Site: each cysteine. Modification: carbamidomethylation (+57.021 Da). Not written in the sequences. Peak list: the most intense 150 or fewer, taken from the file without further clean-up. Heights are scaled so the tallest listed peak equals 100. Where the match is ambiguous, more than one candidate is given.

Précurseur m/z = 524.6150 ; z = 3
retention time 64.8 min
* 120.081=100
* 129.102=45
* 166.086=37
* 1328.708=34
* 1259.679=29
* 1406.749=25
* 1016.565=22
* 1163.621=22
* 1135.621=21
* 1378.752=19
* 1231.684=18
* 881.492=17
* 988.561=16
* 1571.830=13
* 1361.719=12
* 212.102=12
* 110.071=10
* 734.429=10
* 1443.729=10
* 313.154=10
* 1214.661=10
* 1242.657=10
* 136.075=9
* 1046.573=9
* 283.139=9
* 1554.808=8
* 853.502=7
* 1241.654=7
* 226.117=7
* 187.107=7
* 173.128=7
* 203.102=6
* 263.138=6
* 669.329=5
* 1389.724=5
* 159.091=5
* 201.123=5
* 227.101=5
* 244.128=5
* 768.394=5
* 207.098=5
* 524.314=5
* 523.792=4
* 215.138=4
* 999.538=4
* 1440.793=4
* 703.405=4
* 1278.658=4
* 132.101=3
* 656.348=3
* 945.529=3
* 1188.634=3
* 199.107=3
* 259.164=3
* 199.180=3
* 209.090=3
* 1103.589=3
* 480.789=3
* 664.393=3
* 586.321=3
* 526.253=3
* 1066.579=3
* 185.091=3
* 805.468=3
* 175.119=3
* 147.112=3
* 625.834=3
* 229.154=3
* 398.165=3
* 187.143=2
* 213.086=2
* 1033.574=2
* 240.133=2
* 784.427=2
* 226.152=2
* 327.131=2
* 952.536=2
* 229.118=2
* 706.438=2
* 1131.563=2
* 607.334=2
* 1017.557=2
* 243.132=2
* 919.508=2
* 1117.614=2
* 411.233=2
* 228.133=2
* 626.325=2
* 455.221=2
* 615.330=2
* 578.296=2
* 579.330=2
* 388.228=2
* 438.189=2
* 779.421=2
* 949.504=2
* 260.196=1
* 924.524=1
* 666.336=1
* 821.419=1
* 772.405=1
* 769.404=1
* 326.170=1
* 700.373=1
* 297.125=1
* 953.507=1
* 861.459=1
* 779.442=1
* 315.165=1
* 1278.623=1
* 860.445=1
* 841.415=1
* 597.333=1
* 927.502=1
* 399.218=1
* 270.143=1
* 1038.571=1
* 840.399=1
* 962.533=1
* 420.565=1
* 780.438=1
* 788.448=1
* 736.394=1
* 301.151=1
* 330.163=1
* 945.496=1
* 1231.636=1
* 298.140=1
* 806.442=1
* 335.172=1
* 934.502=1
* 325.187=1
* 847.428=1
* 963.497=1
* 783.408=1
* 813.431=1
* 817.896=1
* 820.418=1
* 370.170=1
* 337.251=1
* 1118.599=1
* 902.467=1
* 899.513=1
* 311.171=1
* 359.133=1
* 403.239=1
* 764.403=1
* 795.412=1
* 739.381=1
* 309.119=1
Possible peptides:
1. KDPNAPKRPPSAFF	0.99
PTMs: none
Elemental formula: C73H110N20O19
Calculated mass: 1570.8256 Da
Backbone bonds with an ion: 8 of 13
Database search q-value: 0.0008
Residues the ladder does not order: P3-N4, P6-K7, R8-S11
Peak assignments:
y1: 166.086
y2: 313.154
y7: 821.419
y9: 1046.573
y10: 1117.614
y12: 1328.708
y13: 1443.729
b2: 244.128
b4: 455.221
b11: 1188.634
b12: 1259.679
b13: 1406.749
y12-NH3++: 656.348
b2-H2O: 226.117
b2-NH3: 227.101
b12-NH3: 1242.657
b13-NH3: 1389.724
a12: 1231.684
a13: 1378.752
precursor: 1571.830
int PS: 185.091
int PN: 212.102
int DP: 213.086
int PK: 226.152
int PNA: 283.139
int DPN: 327.131
int DPNA: 398.165
int NAPK: 411.233
immonium F: 120.081

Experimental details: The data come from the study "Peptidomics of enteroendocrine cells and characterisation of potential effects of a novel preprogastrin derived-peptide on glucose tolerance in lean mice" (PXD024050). Sample species: Mus musculus. No protease was added before measurement. The spectra were recorded on Q Exactive.